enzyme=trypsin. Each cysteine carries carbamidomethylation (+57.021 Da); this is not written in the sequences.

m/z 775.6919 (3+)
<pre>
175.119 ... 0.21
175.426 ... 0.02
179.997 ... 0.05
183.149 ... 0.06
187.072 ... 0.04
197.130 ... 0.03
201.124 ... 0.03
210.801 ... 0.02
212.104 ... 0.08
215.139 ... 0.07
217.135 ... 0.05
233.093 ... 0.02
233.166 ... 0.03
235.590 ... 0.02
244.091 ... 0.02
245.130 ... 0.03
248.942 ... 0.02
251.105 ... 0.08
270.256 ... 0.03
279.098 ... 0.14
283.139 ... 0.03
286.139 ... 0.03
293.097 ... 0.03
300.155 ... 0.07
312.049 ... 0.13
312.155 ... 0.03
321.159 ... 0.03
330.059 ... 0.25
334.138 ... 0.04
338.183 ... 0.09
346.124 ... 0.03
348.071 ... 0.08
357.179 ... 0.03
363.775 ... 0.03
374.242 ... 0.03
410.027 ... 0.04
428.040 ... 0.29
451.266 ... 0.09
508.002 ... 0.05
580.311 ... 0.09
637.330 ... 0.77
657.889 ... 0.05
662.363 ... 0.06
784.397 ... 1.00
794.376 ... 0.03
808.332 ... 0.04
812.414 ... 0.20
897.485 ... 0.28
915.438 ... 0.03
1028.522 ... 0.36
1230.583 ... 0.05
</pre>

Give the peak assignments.
y1 175.12
y2 338.18
y3 451.27
y4 580.31
y5 637.33
y6 784.40
y7 897.49
y8 1028.52
b2 279.10
b7 808.33
y2-NH3 321.16
a2 251.11
internal-DA 187.07
internal-LT-H2O 197.13
internal-LT 215.14
internal-ML-CO 217.14
internal-ML 245.13
internal-GEL 300.16
internal-FGE 334.14
internal-TED 346.12

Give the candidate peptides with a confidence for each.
{"YDLTEDASTETAMLFGELYR": "99%"}

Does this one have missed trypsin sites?
Missed sites: 0.

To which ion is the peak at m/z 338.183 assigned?
That's y2 at m/z 338.183, in other words the last 2 residues (YR), charge 1+.

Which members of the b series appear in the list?
b2 and b7.

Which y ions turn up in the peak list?
y1, y2, y3, y4, y5, y6, y7 and y8.